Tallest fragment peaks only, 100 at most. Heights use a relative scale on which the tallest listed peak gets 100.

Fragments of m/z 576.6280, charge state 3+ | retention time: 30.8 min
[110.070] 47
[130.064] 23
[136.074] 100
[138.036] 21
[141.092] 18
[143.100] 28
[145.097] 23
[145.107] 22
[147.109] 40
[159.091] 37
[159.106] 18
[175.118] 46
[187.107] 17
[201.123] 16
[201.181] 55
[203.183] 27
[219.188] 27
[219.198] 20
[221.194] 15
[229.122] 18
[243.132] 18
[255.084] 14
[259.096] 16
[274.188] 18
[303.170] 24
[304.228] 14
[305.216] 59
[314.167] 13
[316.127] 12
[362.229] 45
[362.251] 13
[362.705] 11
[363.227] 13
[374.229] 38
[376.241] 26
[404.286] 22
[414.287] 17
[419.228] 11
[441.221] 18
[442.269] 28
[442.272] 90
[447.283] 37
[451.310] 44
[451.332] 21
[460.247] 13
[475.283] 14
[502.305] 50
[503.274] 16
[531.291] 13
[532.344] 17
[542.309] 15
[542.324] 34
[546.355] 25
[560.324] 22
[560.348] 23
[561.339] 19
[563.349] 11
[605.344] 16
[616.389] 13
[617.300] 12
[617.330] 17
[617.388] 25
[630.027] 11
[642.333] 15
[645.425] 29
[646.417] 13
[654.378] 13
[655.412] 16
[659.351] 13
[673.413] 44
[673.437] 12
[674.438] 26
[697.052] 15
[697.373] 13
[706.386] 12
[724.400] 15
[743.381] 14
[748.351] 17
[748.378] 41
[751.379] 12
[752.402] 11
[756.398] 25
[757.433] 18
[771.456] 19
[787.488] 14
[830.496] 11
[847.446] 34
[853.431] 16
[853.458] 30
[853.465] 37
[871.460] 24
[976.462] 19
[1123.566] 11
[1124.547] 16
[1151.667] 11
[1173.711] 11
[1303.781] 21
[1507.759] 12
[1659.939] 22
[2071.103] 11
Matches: {"[iTRAQ8plex]-HYFEVMDIVDR": "99%"}
Chemical formula: C71[13C]7H118N19[15N]O22S
Monoisotopic mass: 1726.8655 Da
Mass error: -2.0 ppm
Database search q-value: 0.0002
Interpreted peaks: 110.070 = H immonium, 136.074 = Y immonium, 175.118 = y1, 303.170 = b2^2+, 305.216 = whole tag, 441.221 = b4^2+, 442.272 = b1, 502.305 = y4, 605.344 = b2, 617.330 = y5, 724.400 = a3, 748.378 = y6, 752.402 = b3, 847.446 = y7, 976.462 = y8, 1123.566 = y9

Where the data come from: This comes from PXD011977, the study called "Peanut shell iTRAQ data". The sample was obtained from Arachis hypogaea. Sample conditions: run type: fraction series; material: shell; extract: high-pH reversed-phase peptide fraction; itraq channels: mixed treatment conditions. Protein digestion was performed with trypsin. Instrument | TripleTOF 5600.